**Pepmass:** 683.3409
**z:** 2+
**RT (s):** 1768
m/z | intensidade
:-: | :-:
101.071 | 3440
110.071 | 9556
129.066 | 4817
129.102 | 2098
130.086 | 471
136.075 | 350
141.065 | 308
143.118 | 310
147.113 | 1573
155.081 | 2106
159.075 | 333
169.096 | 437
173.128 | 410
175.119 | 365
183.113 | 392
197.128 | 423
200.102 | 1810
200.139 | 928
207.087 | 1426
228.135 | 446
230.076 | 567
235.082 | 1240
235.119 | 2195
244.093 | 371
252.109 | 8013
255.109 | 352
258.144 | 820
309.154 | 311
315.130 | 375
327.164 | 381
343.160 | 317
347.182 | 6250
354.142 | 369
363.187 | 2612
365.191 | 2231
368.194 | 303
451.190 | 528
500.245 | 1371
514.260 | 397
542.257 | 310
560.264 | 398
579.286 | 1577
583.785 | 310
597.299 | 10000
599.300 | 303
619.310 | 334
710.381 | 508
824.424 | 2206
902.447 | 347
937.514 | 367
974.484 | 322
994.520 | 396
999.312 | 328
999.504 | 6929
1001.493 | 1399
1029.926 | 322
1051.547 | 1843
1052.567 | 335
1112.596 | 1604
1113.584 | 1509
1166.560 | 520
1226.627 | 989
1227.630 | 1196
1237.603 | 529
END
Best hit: GAADGGLNIPHSEK - almost certain, 99%
Modified residues: none | Calculated mass: 1364.6684 Da | Mass error: -0.9 ppm | Share of listed intensity explained: 56% | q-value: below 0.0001 | From protein: Large ribosomal subunit protein uL18 C-terminal eukaryotes domain-containing protein (PANT1444_LOCUS8845, A0A7S0EHJ8) | Location: 164-177 | Organism: Phaeocystis antarctica | Precursor neutral mass: 1364.667 Da
Annotated peaks:
* 101.071 = a2
* 110.071 = Imm-H
* 129.066 = b2
* 129.102 = y1-H2O
* 130.086 = y1-NH3
* 147.113 = y1
* 200.102 = b3
* 200.139 = internal LN-CO
* 228.135 = internal LN
* 230.076 = internal DGG
* 235.119 = internal PH
* 244.093 = internal ADG
* 258.144 = y2-H2O
* 315.130 = b4
* 343.160 = internal DGGL
* 354.142 = b5-H2O
* 363.187 = y3
* 451.190 = internal PHSE
* 500.245 = y4
* 514.260 = a7
* 542.257 = b7
* 579.286 = y5-H2O
* 583.785 = y11^2+
* 597.299 = y5
* 619.310 = y12^2+
* 710.381 = y6
* 824.424 = y7
* 937.514 = y8
* 994.520 = y9
* 1051.547 = y10
* 1166.560 = y11
* 1237.603 = y12

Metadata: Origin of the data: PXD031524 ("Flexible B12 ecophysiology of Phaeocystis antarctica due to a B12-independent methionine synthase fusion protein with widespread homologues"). Biological source: Phaeocystis antarctica. The protease used was trypsin. Acquired on Q Exactive.